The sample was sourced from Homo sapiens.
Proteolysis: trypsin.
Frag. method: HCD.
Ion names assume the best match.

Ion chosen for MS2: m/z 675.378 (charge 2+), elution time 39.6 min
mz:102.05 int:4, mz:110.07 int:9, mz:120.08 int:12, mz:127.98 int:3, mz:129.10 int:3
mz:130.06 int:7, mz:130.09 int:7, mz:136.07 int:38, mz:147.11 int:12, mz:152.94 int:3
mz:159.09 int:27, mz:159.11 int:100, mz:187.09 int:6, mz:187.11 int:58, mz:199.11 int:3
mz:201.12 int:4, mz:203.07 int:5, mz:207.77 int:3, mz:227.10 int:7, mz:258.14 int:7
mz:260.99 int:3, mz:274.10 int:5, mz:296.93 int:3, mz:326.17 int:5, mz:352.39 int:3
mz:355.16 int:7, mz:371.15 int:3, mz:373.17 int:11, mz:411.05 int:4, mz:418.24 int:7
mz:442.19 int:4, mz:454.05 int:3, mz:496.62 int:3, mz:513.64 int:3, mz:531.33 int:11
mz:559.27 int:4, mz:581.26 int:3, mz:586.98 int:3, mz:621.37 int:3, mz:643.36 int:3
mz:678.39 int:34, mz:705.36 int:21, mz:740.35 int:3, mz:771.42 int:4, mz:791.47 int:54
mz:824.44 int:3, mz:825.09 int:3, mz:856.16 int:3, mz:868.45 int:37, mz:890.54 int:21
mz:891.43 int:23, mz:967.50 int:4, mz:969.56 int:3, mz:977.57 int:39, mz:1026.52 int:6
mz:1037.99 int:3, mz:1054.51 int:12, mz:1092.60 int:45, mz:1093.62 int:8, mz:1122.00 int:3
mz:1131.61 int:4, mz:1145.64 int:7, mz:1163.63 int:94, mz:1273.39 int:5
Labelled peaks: y1 147.11 | y3 418.24 | y5 678.39 | y6 791.47 | y7 890.54 | y8 977.57 | y9 1092.60 | y10 1163.63 | b2 187.11 | b3 258.14 | b4 373.17 | b6 559.27 | y1-H2O 129.10 | y1-NH3 130.09 | b4-H2O 355.16 | b5-H2O 442.19 | a2 159.11 | internal DS 203.07 | internal ADS 274.10 | imm F 120.08
Best match: SVADSVLFLRDK [99%]
Modifications: none; Theoretical neutral mass: 1348.7351 Da; Share of listed intensity explained: 63%; Backbone bonds with an ion: 8 of 11; Order taken from the database: S1-V2, F8-L9, R10-D11